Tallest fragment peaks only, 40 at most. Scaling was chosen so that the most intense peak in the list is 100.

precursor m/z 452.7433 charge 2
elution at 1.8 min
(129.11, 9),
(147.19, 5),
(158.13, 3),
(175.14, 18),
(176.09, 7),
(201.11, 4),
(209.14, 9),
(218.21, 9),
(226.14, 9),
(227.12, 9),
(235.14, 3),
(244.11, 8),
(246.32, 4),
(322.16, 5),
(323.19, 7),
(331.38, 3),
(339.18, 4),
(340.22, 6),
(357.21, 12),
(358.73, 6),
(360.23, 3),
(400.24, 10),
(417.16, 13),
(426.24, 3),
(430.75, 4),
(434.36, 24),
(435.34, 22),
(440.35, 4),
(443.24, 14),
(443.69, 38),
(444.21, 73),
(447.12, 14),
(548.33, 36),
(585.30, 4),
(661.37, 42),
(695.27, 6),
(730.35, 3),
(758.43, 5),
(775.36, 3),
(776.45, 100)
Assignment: KDITSNAR
P(correct): 0.99
Other contenders: none
Modified residues: none
Formula: C36H65N13O14
Monoisotopic mass: 903.4774 Da
Precursor error: -5.9 ppm
Bond coverage: 6 of 7
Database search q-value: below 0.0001
Protein: Heat shock protein 70 (AB1Y20_016190, A0AB34IEN1)
Protein positions: 257-264
Protein's organism: Prymnesium parvum
Precursor neutral mass: 903.472 Da
Order not fixed by the main ion series: N6-A7
Peak labels:
(129.11, 9) (n/a),
(147.19, 5) (n/a),
(158.13, 3) (y1-NH3),
(175.14, 18) (y1),
(176.09, 7) (n/a),
(201.11, 4) (n/a),
(209.14, 9) (n/a),
(218.21, 9) (n/a),
(226.14, 9) (b2-H2O),
(227.12, 9) (n/a),
(235.14, 3) (n/a),
(244.11, 8) (b2),
(246.32, 4) (n/a),
(322.16, 5) (n/a),
(323.19, 7) (n/a),
(331.38, 3) (y6++),
(339.18, 4) (b3-H2O),
(340.22, 6) (b3-NH3),
(357.21, 12) (b3),
(358.73, 6) (n/a),
(360.23, 3) (y3),
(400.24, 10) (n/a),
(417.16, 13) (n/a),
(426.24, 3) (n/a),
(430.75, 4) (n/a),
(434.36, 24) (n/a),
(435.34, 22) (n/a),
(440.35, 4) (b4-H2O),
(443.24, 14) (n/a),
(443.69, 38) (n/a),
(444.21, 73) (prec-H2O++),
(447.12, 14) (y4),
(548.33, 36) (y5),
(585.30, 4) (n/a),
(661.37, 42) (y6),
(695.27, 6) (n/a),
(730.35, 3) (b7),
(758.43, 5) (y7-H2O),
(775.36, 3) (n/a),
(776.45, 100) (y7)

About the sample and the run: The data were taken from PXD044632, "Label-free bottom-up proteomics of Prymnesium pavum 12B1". This one is from Prymnesium parvum. Sample conditions: strain: 12B1; material: lyophilized cell pellet; extract: tryptic peptides (urea/SDS lysate). Digest: trypsin. Instrument: Orbitrap Fusion (fragmentation by CID). MS2 resolution: low (0.5 m/z tolerance).